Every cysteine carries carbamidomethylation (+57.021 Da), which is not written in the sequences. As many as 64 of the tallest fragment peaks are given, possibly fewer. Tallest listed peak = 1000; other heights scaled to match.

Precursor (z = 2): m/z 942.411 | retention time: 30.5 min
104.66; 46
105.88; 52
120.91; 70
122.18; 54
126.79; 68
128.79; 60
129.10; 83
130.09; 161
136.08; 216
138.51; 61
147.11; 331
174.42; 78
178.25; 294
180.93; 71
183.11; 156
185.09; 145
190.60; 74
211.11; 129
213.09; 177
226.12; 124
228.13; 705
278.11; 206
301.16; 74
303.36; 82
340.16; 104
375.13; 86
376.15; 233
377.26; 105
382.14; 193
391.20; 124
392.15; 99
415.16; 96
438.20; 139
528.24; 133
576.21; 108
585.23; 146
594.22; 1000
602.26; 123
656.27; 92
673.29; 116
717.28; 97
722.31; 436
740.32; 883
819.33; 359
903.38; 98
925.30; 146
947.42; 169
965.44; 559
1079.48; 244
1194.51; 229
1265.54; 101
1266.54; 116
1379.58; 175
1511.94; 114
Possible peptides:
1. LNYNNADNPQPDYW(+31.99)K, strong, 90%
PTMs: dioxidation on W14
Calculated mass: 1882.8122 Da
Explained intensity: 78%
Cleavages seen: 10 of 14
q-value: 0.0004
Order not shown by the fragments: L1-N2, P9-Q10, P11-D12, Y13-W14
Peak annotations: 147.11: y(1) +K | 528.24: y(3) +YW(+31.99) | 740.32: y(5) +PD | 965.44: y(7) +PQ | 1079.48: y(8) +N | 1194.51: y(9) +D | 1265.54: y(10) +A | 1379.58: y(11) +N | 228.13: b(2) +LN | 391.20: b(3) +Y | 129.10: y(1)-18 | 130.09: y(1)-17 | 722.31: y(5)-18 | 947.42: y(7)-18 | 211.11: b(2)-17 | 602.26: b(5)-17 | 673.29: b(6)-17 | 185.09: PD-28 internal | 213.09: PD internal | 226.12: PQ internal | 278.11: NY internal | 340.16: NPQ internal | 376.15: PDY internal | 382.14: YW(+31.99) internal | 392.15: NYN internal | 415.16: NNAD internal | 438.20: PQPD internal | 594.22: PDYW(+31.99) internal | 819.33: PQPDYW(+31.99) internal | 136.08: immonium Y | 1266.54: y(10) 13C

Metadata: Sample species: Prevotella intermedia ATCC 25611 = DSM 20706. Sample conditions: strain: ATCC 25611. Digestion was done with trypsin. What were the spectra measured on? Orbitrap Fusion Lumos.